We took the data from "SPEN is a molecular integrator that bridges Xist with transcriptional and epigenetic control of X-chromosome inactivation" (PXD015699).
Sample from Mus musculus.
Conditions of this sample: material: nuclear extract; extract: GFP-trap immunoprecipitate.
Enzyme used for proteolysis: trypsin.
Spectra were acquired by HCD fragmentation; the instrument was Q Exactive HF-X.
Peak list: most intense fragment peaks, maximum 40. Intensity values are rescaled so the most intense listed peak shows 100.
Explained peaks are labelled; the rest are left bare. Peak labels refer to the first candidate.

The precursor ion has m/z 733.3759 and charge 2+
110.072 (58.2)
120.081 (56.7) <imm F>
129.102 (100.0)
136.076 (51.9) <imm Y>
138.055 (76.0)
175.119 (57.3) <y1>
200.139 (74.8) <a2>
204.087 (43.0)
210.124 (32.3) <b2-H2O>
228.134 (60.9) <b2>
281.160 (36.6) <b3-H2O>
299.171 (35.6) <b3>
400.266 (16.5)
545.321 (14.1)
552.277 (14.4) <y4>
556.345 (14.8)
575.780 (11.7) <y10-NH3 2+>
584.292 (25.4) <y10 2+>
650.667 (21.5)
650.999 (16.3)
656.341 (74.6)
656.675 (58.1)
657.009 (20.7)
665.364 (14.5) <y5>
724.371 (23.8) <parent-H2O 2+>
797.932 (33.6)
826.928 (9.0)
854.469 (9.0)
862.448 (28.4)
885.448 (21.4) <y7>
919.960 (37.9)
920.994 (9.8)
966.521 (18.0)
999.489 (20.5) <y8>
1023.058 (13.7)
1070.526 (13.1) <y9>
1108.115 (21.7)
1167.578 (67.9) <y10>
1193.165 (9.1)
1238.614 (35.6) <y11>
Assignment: QVAPANGYLTFER
Confidence: secure, 99%
Modified residues: none
Precursor error: +0.8 ppm
Backbone bonds with an ion: 8 of 12
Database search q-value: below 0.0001
Source protein: Suppressor APC domain-containing protein 2 (Sapcd2, Q9D818)
Residues: 74-86
Organism: Mus musculus
Precursor neutral mass: 1464.737 Da
Order taken from the database: Q1-V2, G7-Y8, T10-E12